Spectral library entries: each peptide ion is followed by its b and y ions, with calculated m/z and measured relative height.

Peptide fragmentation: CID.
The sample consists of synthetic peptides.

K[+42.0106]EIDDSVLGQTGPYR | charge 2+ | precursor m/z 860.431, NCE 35
778.384 100.0 "y7"
891.468 67.0 "y8"
593.304 53.0 "y5"
492.257 37.0 "y4"
942.478 32.0 "b8"
829.394 28.0 "b7"
1077.569 22.0 "y10"
1127.558 21.0 "b10"
1307.623 19.0 "y12"
1228.606 18.0 "b11"
643.293 17.0 "b5"
721.363 17.0 "y6"
1192.596 16.0 "y11"
1420.707 16.0 "y13"
413.239 14.0 "b3"
435.235 14.0 "y3"
990.537 14.0 "y9"
528.266 10.0 "b4"
300.155 8.0 "b2"
999.499 8.0 "b9"
730.325 7.0 "b6"
1285.627 7.0 "b12"
775.378 5.0 "y14²⁺"
1545.743 4.0 "b14"
564.283 3.0 "b10²⁺"
471.743 2.0 "b8²⁺"
710.857 2.0 "y13²⁺"
415.201 1.0 "b7²⁺"
596.801 1.0 "y11²⁺"
614.806 1.0 "b11²⁺"
654.315 1.0 "y12²⁺"
773.375 1.0 "b14²⁺"

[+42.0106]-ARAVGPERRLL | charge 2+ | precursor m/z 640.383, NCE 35
583.859 100.0 "y10²⁺"
723.378 94.0 "b7"
574.836 86.0 "b10²⁺"
557.388 79.0 "y4"
497.283 55.0 "b5"
518.294 47.0 "b9²⁺"
401.287 31.0 "y3"
879.480 21.0 "b8"
440.262 20.0 "b4"
270.156 15.0 "b2"
1010.611 14.0 "y9"
505.809 10.0 "y9²⁺"
840.505 8.0 "y7"
341.193 6.0 "b3"
594.336 6.0 "b6"
939.573 6.0 "y8"
783.484 5.0 "y6"
470.290 3.0 "y8²⁺"
245.186 2.0 "y2"
420.756 2.0 "y7²⁺"
1035.581 2.0 "b9"
297.672 1.0 "b6²⁺"
392.245 1.0 "y6²⁺"

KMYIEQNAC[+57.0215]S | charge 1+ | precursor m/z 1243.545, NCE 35
1138.502 100.0 "b9"
978.471 89.0 "b8"
907.434 30.0 "b7"
665.333 29.0 "b5"
793.391 29.0 "b6"
984.409 10.0 "y8"
1115.450 10.0 "y9"
536.290 9.0 "b4"
708.262 7.0 "y6"
821.346 6.0 "y7"
579.219 5.0 "y5"
423.206 4.0 "b3"
451.161 1.0 "y4"

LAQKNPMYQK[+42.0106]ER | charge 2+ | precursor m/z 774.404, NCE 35
993.482 100.0 "y7"
1107.525 67.0 "y8"
765.389 44.0 "y5"
555.325 34.0 "b5"
682.343 15.0 "y10²⁺"
618.314 12.0 "y9²⁺"
537.774 11.0 "b9²⁺"
441.282 9.0 "b4"
313.187 8.0 "b3"
602.326 8.0 "y4"
717.862 8.0 "y11²⁺"
1235.620 7.0 "y9"
474.267 5.0 "y3"
896.429 4.0 "y6"
497.245 3.0 "y7²⁺"
946.482 3.0 "b8"
1373.688 3.0 "b11"
304.162 2.0 "y2"
1074.540 2.0 "b9"
1244.646 2.0 "b10"
554.266 1.0 "y8²⁺"
652.378 1.0 "b6"
687.348 1.0 "b11²⁺"

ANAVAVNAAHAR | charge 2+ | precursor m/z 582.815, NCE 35
809.438 100.0 "y8"
547.297 67.0 "y11²⁺"
639.332 66.0 "y6"
454.252 63.0 "y4"
738.401 59.0 "y7"
490.275 43.0 "y10²⁺"
257.124 29.0 "b3"
383.215 27.0 "y3"
525.289 26.0 "y5"
640.341 20.0 "b7"
919.474 17.0 "b10"
427.230 16.0 "b5"
526.298 16.0 "b6"
908.506 16.0 "y9"
356.193 14.0 "b4"
246.156 13.0 "y2"
186.087 10.0 "b2"
405.222 9.0 "y8²⁺"
711.378 9.0 "b8"
979.543 9.0 "y10"
782.416 8.0 "b9"
495.759 5.0 "b11²⁺"
460.241 4.0 "b10²⁺"
369.704 3.0 "y7²⁺"

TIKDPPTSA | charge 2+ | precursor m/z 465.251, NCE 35
715.362 100.0 "y7"
215.139 28.0 "b2"
420.727 28.0 "b8²⁺"
753.414 18.0 "b7"
458.261 16.0 "b4"
587.267 14.0 "y6"
472.240 12.0 "y5"
177.087 8.0 "y2"
343.234 5.0 "b3"
375.187 4.0 "y4"
377.211 3.0 "b7²⁺"
555.314 3.0 "b5"
414.727 2.0 "y8²⁺"
652.366 2.0 "b6"
278.135 1.0 "y3"
828.446 1.0 "y8"
840.446 1.0 "b8"

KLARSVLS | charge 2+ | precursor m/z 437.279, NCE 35
384.758 100.0 "b7²⁺"
745.457 44.9 "y7"
632.373 30.4 "y6"
655.425 11.6 "b6"
219.134 7.2 "y2"
328.216 7.2 "b6²⁺"
768.509 7.2 "b7"
405.234 4.3 "y4"
242.186 2.9 "b2"
469.325 2.9 "b4"
556.357 2.9 "b5"
561.336 2.9 "y5"

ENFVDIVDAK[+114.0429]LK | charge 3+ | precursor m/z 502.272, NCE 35
508.293 100.0 "y8²⁺"
490.230 95.0 "b4"
557.827 95.0 "y9²⁺"
631.361 84.0 "y10²⁺"
688.399 83.0 "y5"
344.703 71.0 "y5²⁺"
450.779 65.0 "y7²⁺"
394.237 61.0 "y6²⁺"
787.467 41.0 "y6"
718.341 29.0 "b6"
573.372 21.0 "y4"
260.197 15.0 "y2"
287.190 6.0 "y4²⁺"
605.257 6.0 "b5"
391.161 3.0 "b3"
679.851 3.0 "b11²⁺"
817.409 3.0 "b7"
147.113 2.0 "y1"
244.093 2.0 "b2"
623.309 2.0 "b10²⁺"
932.436 2.0 "b8"
502.335 1.0 "y3"